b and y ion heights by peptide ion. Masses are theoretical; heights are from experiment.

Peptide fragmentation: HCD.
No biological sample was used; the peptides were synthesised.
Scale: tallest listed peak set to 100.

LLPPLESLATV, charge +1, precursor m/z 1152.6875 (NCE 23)
227.175	1	b2
534.365	1	b5
619.330	1	y6
663.408	6	b6
750.440	5	b7
829.467	1	y8
863.524	18	b8
926.519	100	y9
934.561	30	b9
1035.609	19	b10
1039.603	1	y10

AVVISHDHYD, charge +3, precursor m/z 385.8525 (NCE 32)
134.045	19	y1
171.113	46	b2
297.108	31	y2
343.630	25	y5^2
387.146	45	y6^2
434.167	59	y3
443.688	20	y7^2
549.194	37	y4
686.253	20	y5
773.285	100	y6
886.369	25	y7
985.437	7	y8

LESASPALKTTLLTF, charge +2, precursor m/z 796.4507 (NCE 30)
166.086	29	y1
243.134	68	b2
267.134	100	y2
330.166	29	b3
380.218	7	y3
401.203	7	b4
488.235	15	b5
493.302	2	y4
499.779	1	b10^2
550.303	3	b11^2
552.837	4	y10^2
594.350	3	y5
606.845	3	b12^2
656.325	7	b7
663.387	1	b13^2
713.911	3	b14^2
769.409	8	b8
823.492	8	y7
897.504	2	b9
936.576	3	y8
998.552	3	b10
1007.614	3	y9
1099.599	9	b11
1104.666	36	y10
1191.698	9	y11
1212.683	17	b12
1262.735	3	y12
1325.767	11	b13
1349.767	9	y13
1426.815	1	b14